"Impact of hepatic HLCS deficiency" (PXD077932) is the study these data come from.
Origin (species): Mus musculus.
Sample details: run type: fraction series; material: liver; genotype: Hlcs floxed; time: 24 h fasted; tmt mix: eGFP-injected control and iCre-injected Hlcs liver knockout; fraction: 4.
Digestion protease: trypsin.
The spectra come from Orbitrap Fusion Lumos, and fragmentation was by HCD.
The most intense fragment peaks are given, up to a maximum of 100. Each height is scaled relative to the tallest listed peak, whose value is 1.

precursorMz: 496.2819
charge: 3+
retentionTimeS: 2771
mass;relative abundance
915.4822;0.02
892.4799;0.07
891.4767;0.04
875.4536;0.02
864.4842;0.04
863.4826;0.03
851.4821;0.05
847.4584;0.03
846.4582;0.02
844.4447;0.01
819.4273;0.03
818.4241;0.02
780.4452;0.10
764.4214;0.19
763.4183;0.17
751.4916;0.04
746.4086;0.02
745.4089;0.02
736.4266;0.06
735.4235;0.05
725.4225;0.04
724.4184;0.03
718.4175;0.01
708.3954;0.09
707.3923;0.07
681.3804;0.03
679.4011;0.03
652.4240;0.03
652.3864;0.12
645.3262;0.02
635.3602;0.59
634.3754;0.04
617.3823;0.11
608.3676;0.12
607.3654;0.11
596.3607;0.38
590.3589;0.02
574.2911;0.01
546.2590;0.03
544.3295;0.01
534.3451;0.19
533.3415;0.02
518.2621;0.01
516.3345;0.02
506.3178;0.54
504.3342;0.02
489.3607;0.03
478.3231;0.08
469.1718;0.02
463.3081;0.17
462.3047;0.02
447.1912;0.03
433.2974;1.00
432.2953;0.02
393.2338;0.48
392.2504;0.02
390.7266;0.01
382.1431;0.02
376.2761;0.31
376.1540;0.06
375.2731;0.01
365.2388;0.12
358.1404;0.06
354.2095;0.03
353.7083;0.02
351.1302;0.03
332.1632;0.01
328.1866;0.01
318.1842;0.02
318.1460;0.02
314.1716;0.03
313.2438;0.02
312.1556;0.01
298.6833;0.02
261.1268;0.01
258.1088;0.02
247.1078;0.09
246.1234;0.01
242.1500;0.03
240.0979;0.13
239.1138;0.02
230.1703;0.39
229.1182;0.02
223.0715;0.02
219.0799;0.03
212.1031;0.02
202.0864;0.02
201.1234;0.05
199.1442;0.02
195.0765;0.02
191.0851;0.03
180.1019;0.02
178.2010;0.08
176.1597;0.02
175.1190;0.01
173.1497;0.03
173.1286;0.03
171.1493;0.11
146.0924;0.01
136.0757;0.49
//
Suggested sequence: [+229.1629]-YLEQQYGK[+229.1629] (prob. 0.99)
Molecular formula: C63[13C]8H109N13[15N]2O19
Monoisotopic mass: 1485.8233 Da
Precursor error: +0.4 ppm
Share of listed intensity explained: 62%
Backbone bonds with an ion: 7 of 7
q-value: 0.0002
Identified fragments:
y1+ 376.2761
y2+ 433.2974
y3+ 596.3607
y3++ 298.6833
y4+ 724.4184
b1+ 393.2338
b2+ 506.3178
b3+ 635.3602
b4+ 763.4183
b5+ 891.4767
y4-NH3+ 707.3923
b4-H2O+ 745.4089
a1+ 365.2388
a2+ 478.3231
a3+ 607.3654
a4+ 735.4235
a5+ 863.4826
internal-EQ-H2O 240.0979
internal-EQ 258.1088
Imm-Y 136.0757
cleaved tag 230.1703